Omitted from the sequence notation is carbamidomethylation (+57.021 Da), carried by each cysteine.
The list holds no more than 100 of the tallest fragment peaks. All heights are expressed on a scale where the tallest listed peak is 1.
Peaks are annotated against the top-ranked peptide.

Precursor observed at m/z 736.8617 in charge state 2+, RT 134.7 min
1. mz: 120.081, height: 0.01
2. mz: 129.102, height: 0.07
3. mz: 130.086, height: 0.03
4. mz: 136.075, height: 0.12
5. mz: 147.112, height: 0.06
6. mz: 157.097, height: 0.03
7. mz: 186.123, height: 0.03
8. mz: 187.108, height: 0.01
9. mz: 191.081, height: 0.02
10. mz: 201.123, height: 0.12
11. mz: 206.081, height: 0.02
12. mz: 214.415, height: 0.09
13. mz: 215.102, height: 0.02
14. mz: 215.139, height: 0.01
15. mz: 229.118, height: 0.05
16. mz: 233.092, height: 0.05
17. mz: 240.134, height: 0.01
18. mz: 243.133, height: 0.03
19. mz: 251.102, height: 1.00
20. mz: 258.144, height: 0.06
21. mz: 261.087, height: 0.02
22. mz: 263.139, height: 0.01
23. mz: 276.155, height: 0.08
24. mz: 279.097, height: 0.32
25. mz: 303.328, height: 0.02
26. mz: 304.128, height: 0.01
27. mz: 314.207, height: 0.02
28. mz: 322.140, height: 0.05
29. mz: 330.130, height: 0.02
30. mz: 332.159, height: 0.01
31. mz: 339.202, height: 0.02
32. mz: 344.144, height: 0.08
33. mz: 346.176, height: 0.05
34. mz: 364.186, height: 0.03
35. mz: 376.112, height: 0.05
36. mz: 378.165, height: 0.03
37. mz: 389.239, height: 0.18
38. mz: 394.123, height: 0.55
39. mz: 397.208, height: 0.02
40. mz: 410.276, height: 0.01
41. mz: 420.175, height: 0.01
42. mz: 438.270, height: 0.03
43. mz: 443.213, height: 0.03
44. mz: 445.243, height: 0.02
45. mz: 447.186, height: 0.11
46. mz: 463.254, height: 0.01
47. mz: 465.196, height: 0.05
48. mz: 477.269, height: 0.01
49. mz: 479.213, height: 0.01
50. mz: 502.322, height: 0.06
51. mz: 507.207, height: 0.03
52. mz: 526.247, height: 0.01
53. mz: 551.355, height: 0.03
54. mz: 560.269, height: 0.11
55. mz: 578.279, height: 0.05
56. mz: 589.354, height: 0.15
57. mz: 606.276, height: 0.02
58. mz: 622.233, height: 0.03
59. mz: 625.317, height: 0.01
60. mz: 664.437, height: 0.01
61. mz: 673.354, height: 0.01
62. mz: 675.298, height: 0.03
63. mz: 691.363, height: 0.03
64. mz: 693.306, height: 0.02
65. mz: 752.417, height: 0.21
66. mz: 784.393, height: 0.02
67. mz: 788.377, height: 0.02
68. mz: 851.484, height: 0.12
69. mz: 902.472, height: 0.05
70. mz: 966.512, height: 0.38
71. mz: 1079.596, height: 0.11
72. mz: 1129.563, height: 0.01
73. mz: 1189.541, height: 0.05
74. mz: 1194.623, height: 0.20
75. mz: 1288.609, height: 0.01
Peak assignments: 129.10: y1-18 | 130.09: y1-17 | 136.08: immonium Y | 147.11: y1 | 187.11: internal DV-28 | 201.12: internal SI | 215.10: internal DV | 215.14: internal IE-28 | 229.12: internal DI | 243.13: internal IE | 251.10: a2 | 258.14: y2-18 | 261.09: b2-18 | 263.14: internal VY | 276.16: y2 | 279.10: b2 | 314.21: internal SII | 344.14: internal DID | 346.18: internal YSI-18 | 364.19: internal YSI | 376.11: b3-18 | 378.17: internal DVY | 389.24: y3 | 394.12: b3 | 443.21: internal DIDV | 463.25: internal VYSI | 465.20: internal DVYS | 477.27: internal YSII | 479.21: a4 | 502.32: y4 | 507.21: b4 | 589.35: y5 | 622.23: b5 | 752.42: y6 | 851.48: y7 | 966.51: y8 | 1079.60: y9 | 1194.62: y10
Call: DYDIDVYSIIEK (high, 99%)
Modified residues: none | Elemental formula: C67H101N13O24 | Calculated monoisotopic mass: 1471.7082 Da | Error: +0.4 ppm | Cleavages seen: 10 of 11 | Source protein: Serine hydroxymethyltransferase (glyA, B9L9J3) | Neutral mass: 1471.709 Da | Stretches of unproven order: D1-Y2

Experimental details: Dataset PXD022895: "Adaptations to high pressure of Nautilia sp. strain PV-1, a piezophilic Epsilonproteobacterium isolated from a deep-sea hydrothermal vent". The sample originates from Nautilia sp. PV-1. enzyme=trypsin. Instrument for these spectra: Q Exactive HF.